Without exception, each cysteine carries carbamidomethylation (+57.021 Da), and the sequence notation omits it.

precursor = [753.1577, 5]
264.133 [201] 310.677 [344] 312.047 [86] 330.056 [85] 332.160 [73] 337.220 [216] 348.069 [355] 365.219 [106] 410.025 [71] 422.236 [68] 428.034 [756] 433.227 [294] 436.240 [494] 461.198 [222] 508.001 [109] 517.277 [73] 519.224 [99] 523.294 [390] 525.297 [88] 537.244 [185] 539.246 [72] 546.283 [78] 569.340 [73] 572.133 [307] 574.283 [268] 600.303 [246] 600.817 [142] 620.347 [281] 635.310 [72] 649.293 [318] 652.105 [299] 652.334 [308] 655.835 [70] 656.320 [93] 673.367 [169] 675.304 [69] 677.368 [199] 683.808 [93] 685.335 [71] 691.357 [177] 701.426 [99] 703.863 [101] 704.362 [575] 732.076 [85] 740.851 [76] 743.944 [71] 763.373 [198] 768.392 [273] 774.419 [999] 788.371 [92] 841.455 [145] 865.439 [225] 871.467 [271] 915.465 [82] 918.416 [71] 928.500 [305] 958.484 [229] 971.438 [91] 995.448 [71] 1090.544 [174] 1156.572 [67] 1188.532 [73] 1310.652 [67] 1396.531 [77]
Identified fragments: y5 (523.294); y6 (620.347); y6++ (310.677); y7 (677.368); y8 (774.419); y9 (871.467); y9++ (436.240); y10 (928.500); y12 (1156.572); y14 (1310.652); y14++ (655.835); y15++ (704.362); b5-H3PO4 (525.297); b9-H3PO4 (971.438); b12-H3PO4++ (649.293); b18-H3PO4++ (918.416); b20-H3PO4++ (995.448); internal PGPL (365.219); internal PGPLG (422.236); internal PPGPMG (537.244)
Top candidate: EKVVS[+79.9663]PPAT[+79.9663]PDNPADSPAPGPLGPPGPMGPPGPPGPPR (0.85)
Modifications: phosphorylation on S5 and phosphorylation on T9 | Molecular formula: C161H251N43O55P2S | Calculated mass: 3760.7362 Da | Bonds covered: 9 of 37 | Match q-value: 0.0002 | Measured neutral mass: 3760.752 Da | Residues the ladder does not order: E1-G23, P25-G26, P27-M28, P34-R38

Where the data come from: Organisms in this study: Macaca mulatta and Rattus norvegicus. Sample details: material: dorsolateral prefrontal cortex; time: 7 years of age; age group: young; extract: heat-stable fraction, TiO2 phosphopeptide enrichment. Peptides were produced with trypsin as the protease. The mass spectrometer was Q Exactive.